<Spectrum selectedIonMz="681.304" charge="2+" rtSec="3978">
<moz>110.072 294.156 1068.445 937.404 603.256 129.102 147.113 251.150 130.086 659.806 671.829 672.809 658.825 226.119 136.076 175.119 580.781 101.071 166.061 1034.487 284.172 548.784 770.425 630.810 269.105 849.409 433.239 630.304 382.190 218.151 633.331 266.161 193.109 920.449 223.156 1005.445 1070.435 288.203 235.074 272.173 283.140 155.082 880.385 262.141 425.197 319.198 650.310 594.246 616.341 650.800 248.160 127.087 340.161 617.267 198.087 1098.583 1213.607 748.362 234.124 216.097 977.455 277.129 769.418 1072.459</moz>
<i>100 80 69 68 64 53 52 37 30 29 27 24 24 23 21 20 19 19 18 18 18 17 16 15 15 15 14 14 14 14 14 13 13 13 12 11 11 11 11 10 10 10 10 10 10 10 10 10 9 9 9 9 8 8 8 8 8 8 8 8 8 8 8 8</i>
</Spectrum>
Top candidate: (+43.01)-IHMGSC(+57.02)AENTAK
Estimated probability: 99%
Modified residues: carbamylation on the N-terminus and carbamidomethylation on C6; Chemical formula: C53H88N18O20S2; Explained intensity: 49%; Bonds covered: 8 of 11; Source protein: Acetyl-CoA acetyltransferase, mitochondrial (ACAT1, P24752); Protein's organism: Homo sapiens; Neutral mass: 1360.593 Da
Assignments: Imm-H 110.072, a1 129.102, y1-17 130.086, y1 147.113, int NT-18 198.087, int NT 216.097, y2 218.151, a2 266.161, int HM 269.105, b2 294.156, y3 319.198, b3 425.197, y4 433.239, y11-18(2+) 594.246, y11(2+) 603.256, y8 880.385, y9 937.404, y10 1068.445

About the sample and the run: Species: Homo sapiens. The sample: material: cell line; strain: KURAMOCHI. Proteolysis was carried out with trypsin. Fragmented by HCD.